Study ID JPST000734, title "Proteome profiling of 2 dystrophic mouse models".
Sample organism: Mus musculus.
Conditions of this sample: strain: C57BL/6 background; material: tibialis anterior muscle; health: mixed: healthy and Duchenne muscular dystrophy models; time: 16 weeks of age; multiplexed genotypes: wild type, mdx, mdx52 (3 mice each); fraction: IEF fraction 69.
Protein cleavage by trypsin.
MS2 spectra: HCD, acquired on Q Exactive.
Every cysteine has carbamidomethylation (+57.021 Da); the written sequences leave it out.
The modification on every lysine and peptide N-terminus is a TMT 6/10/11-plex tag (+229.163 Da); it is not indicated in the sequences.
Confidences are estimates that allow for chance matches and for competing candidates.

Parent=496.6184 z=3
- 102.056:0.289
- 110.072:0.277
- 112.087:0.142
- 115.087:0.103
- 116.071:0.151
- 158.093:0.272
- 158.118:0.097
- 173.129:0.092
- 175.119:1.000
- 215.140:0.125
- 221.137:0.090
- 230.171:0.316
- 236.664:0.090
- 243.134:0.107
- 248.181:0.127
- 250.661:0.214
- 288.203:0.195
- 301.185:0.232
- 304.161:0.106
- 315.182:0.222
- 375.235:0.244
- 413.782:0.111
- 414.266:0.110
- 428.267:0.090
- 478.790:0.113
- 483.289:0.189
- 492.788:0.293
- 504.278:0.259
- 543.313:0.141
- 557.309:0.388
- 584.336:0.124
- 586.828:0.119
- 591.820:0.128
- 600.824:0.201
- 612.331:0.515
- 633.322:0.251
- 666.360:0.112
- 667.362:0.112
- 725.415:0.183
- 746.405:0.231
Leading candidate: NREILEESLR
Confidence: very high
Other possibilities: n/a
Molecular formula: C60[13C]4H111N18[15N]O21
Monoisotopic mass: 1486.8306 Da
Error: +1.8 ppm
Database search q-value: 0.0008
Source protein: Programmed cell death 6-interacting protein (Pdcd6ip, Q9WU78)
Location: 447-456
Measured neutral mass: 1486.833 Da
Matched peaks: y1 = 175.119, y2 = 288.203, y3 = 375.235, y4 = 504.278, y5 = 633.322, y6 = 746.405, b2 2+ = 250.661, b3 2+ = 315.182, b5 2+ = 428.267, b6 2+ = 492.788, b7 2+ = 557.309, b8 2+ = 600.824, y1-NH3 = 158.093, b2-NH3 = 483.289, b3-NH3 = 612.331, b4-NH3 = 725.415, b8-H2O 2+ = 591.820, internal EI-CO = 215.140, internal EI = 243.134, imm E = 102.056, imm R-NH3 = 112.087, tag ion = 230.171